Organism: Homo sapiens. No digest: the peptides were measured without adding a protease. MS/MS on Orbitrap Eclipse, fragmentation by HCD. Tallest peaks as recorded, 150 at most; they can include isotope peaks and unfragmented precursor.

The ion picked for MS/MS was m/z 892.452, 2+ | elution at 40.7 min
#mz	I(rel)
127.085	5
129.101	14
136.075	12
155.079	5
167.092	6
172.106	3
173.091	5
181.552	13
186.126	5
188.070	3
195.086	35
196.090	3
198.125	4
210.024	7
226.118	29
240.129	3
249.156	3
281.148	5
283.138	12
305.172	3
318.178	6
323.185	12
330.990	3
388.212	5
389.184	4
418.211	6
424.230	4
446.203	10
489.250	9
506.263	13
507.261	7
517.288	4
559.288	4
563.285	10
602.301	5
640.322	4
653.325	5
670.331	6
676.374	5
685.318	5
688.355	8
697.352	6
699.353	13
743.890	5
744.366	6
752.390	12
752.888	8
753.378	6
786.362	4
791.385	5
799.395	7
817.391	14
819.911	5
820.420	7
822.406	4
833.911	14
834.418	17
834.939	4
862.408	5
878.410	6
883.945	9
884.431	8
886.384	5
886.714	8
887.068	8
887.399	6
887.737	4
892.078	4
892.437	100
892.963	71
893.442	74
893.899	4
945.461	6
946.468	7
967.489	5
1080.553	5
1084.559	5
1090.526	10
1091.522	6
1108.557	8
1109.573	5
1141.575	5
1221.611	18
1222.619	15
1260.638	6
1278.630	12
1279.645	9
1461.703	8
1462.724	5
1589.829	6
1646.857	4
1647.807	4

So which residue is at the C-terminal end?
Valine (V).

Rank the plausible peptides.
HGKTTYEKYLGPQYV (0.99)

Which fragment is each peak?
imm(Y) 136.08
a2 167.09
internal-GK 186.13
b2 195.09
b2 iso1 196.09
internal-PQ-CO 198.13
internal-PQ 226.12
y2 281.15
b3-H2O 305.17
b3 323.19
internal-PQY 389.18
b4 424.23
internal-GPQY 446.20
y4 506.26
y4 iso1 507.26
y5 563.29
b10-H2O²⁺ 602.30
b6-H2O 670.33
y6 676.37
b6 688.36
b13²⁺ 752.39
b13²⁺ iso1 752.89
b7 817.39
y7-NH3 822.41
b14²⁺ 833.91
b14²⁺ iso1 834.42
parent-NH3²⁺ 883.95
b8 945.46
b8 iso1 946.47
a9 1080.55
b9-H2O 1090.53
b9-H2O iso1 1091.52
b9 1108.56
b10 1221.61
b10 iso1 1222.62
b11-H2O 1260.64
b11 1278.63
y12 1461.70
y13 1589.83
y14 1646.86